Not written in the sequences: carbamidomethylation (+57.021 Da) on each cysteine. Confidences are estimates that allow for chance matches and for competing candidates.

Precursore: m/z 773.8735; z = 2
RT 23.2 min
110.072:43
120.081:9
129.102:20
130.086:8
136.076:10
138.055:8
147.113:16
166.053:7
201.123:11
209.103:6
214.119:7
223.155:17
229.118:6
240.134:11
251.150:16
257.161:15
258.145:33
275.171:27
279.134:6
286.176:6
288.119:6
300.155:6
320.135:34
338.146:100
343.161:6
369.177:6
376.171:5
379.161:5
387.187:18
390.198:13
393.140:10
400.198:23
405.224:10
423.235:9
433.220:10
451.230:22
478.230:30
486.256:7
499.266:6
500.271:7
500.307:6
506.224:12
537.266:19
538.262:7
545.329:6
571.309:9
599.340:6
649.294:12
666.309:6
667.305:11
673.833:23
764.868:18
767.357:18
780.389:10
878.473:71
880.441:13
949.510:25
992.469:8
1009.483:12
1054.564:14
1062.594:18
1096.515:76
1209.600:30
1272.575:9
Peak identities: 147.11 (y1 +K), 275.17 (y2 +Q), 390.20 (y3 +D), 537.27 (y4 +F), 666.31 (y5 +E), 767.36 (y6 +T), 880.44 (y7 +I), 1009.48 (y8 +E), 1096.52 (y9 +S), 1209.60 (y10 +I), 673.83 (y11(2+) +H), 338.15 (b3 +EAH), 451.23 (b4 +I), 538.26 (b5 +S), 667.31 (b6 +E), 780.39 (b7 +I), 1272.58 (b11), 129.10 (y1-H2O), 130.09 (y1-NH3), 257.16 (y2-H2O), 258.15 (y2-NH3), 320.14 (b3-H2O), 433.22 (b4-H2O), 649.29 (b6-H2O), 992.47 (b9-H2O), 423.24 (a4), 764.87 (p-H2O(2+)), 201.12 (internal-IS), 209.10 (internal-AH), 223.16 (internal-HI-CO), 251.15 (internal-HI), 110.07 (immonium H), 120.08 (immonium F)
Plausible peptides:
1. EAHISEITEFDQK - near certain
Modifications: none | Molecular formula: C67H103N17O25 | Calculated monoisotopic mass: 1545.7311 Da | Intensity explained: 64% | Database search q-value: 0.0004 | Measured neutral mass: 1545.732 Da | Order not shown by the fragments: E1-A2

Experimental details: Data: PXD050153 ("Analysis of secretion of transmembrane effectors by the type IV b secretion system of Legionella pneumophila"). The sample material stems from Legionella pneumophila. Digestion of the proteins employed trypsin. These are HCD spectra acquired on Q Exactive.